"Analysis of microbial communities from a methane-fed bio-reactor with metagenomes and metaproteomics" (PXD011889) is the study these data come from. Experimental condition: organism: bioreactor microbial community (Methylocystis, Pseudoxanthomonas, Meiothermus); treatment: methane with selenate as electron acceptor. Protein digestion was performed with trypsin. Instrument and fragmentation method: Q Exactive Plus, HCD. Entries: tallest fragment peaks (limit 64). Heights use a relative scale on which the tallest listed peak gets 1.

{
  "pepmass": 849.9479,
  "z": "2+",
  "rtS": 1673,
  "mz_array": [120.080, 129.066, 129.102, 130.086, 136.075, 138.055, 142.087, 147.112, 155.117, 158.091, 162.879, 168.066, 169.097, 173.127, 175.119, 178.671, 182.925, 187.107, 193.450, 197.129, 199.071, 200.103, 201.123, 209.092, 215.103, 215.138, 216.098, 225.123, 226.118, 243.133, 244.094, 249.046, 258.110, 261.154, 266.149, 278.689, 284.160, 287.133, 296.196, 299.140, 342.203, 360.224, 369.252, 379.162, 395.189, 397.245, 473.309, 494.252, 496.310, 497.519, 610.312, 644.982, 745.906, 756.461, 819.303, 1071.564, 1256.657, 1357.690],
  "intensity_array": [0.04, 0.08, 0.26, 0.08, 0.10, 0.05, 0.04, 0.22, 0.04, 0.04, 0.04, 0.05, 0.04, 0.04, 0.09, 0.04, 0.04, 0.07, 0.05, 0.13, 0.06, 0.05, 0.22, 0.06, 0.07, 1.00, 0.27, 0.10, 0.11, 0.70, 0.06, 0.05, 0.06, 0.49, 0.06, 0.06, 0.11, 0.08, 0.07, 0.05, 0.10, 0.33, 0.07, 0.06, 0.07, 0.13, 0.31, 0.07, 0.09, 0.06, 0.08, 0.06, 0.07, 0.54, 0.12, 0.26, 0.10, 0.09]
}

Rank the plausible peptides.
EIVTNAGEEPSVIVNK [99%]

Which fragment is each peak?
129.066 [AG internal]; 129.102 [y1-H2O]; 130.086 [y1-NH3]; 147.112 [y1]; 169.097 [SV-H2O internal]; 173.127 [VT-CO internal]; 187.107 [SV internal]; 201.123 [VT internal]; 215.138 [a2]; 216.098 [TN internal]; 225.123 [b2-H2O]; 243.133 [b2]; 258.110 [AGE internal]; 261.154 [y2]; 266.149 [PSV-H2O internal]; 284.160 [PSV internal]; 287.133 [TNA internal]; 342.203 [b3]; 360.224 [y3]; 397.245 [PSVI internal]; 473.309 [y4]; 496.310 [PSVIV internal]; 610.312 [b6-H2O]; 756.461 [y7]; 1071.564 [y10]; 1256.657 [y12]; 1357.690 [y13]

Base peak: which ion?
The identity of the m/z 215.138 peak is a2: the first 2 residues (EI), charge 1+, minus CO.

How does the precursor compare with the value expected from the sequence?
Compared with the calculated m/z (849.9491), the error amounts to -1.4 ppm.

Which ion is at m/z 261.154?
The identity of the m/z 261.154 peak is y2: the last 2 residues (NK), charge 1+.